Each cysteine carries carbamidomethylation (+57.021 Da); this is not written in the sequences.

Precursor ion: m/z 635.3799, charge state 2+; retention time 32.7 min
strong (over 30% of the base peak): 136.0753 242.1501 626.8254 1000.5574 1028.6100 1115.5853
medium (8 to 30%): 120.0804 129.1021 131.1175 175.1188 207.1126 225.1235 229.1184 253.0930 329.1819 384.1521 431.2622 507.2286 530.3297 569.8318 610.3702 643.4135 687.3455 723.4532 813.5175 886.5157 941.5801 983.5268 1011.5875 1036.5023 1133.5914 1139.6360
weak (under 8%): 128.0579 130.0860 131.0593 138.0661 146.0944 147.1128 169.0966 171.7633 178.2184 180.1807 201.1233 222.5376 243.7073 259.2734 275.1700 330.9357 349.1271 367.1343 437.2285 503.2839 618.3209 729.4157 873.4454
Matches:
  IQSQGLLVNGLK [99%]
Calculated monoisotopic mass: 1268.7452 Da | Share of listed intensity explained: 36% | Backbone bonds with an ion: 7 of 11 | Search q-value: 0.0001 | Measured neutral mass: 1268.745 Da | Order not fixed by the main ion series: I1-Q2, G5-L6, N9-L11
Annotated peaks:
* 129.10 = y(1)-H2O
* 130.09 = y(1)-NH3
* 147.11 = y(1)
* 225.12 = b(2)-NH3
* 242.15 = b(2)
* 329.18 = b(3)
* 431.26 = y(4)
* 530.33 = y(5)
* 569.83 = y(11)-H2O²⁺
* 643.41 = y(6)
* 813.52 = y(8)
* 941.58 = y(9)
* 1011.59 = y(10)-NH3
* 1028.61 = y(10)
* 1139.64 = y(11)-NH3

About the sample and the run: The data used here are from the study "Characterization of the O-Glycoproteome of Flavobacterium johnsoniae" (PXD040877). organism=Flavobacterium johnsoniae UW101. Sample details: strain: UW101; extract: SDS-PAGE gel bands, trypsin digest. The enzyme used for digestion was trypsin. The mass spectrometer used for acquisition was Orbitrap Fusion Lumos.